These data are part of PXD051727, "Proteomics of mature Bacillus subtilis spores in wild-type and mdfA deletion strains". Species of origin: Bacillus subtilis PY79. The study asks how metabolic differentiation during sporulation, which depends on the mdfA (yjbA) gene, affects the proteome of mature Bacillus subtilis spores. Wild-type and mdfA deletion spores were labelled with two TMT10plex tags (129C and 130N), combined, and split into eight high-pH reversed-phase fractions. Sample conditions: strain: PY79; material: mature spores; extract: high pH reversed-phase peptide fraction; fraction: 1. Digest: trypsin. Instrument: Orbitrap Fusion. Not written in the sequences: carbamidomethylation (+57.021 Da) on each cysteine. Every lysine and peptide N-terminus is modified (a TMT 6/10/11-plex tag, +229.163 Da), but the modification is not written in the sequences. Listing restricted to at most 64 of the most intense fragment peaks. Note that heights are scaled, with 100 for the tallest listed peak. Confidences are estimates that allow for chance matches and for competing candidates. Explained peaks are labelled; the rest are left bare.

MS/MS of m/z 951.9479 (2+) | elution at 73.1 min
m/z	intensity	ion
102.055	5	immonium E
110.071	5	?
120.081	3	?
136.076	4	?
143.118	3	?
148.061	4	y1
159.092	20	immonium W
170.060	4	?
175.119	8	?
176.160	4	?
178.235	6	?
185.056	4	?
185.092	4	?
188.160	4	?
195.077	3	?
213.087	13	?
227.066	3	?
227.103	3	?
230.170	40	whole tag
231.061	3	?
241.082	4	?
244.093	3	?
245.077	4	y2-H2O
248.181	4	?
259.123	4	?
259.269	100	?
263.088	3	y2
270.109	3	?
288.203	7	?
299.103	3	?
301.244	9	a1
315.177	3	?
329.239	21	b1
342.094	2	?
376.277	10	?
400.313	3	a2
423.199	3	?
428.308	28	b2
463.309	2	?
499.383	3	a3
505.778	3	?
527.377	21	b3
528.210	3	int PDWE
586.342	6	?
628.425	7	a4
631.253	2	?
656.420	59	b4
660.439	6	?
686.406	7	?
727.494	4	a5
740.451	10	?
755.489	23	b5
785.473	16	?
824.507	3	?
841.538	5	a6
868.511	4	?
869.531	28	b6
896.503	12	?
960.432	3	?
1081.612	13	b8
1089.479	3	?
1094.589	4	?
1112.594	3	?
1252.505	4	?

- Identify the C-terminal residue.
  That is glutamate (E).

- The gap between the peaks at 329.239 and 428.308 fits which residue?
  The step is 99.069; valine (V) has residue mass 99.068 and matches it.

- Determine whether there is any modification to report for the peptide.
  No, none to report.

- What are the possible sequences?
  VVVEVNPDWEEDDE
Chance of being right: 0.99